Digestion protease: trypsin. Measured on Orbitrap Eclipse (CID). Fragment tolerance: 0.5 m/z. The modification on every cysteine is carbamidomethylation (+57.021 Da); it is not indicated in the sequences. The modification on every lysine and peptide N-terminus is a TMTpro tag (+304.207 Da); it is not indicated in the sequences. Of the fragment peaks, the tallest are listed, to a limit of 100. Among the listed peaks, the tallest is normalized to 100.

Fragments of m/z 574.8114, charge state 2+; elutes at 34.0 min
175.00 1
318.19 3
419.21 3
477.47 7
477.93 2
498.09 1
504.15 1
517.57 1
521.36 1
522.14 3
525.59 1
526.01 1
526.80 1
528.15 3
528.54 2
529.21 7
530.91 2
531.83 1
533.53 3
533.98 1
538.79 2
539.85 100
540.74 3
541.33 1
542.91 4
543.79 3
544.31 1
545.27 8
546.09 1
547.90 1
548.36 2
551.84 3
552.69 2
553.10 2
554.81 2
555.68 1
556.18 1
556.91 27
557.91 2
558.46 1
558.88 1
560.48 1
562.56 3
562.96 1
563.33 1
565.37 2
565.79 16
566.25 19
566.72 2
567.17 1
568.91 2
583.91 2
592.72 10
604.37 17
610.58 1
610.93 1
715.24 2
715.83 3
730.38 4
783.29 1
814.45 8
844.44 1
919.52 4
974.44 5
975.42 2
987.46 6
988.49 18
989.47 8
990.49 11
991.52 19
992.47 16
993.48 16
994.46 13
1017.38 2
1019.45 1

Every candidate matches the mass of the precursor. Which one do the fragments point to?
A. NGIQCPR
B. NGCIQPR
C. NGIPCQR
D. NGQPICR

Final answer: D, NGQPICR. In terms of matched b and y ions, the counts are 5 for A, 4 for B, 5 for C and 7 for D.

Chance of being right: 0.85
Annotation: {"y4": 545.27, "y6 +GQ": 730.38, "b1 +N": 419.21, "b3 +GQ": 604.37, "b5 +PI": 814.45, "b6 +C": 974.44, "y2-NH3": 318.19, "y4-NH3": 528.15, "p-H2O^2": 565.79, "y4 M+1": 546.09, "b6 M+1": 975.42}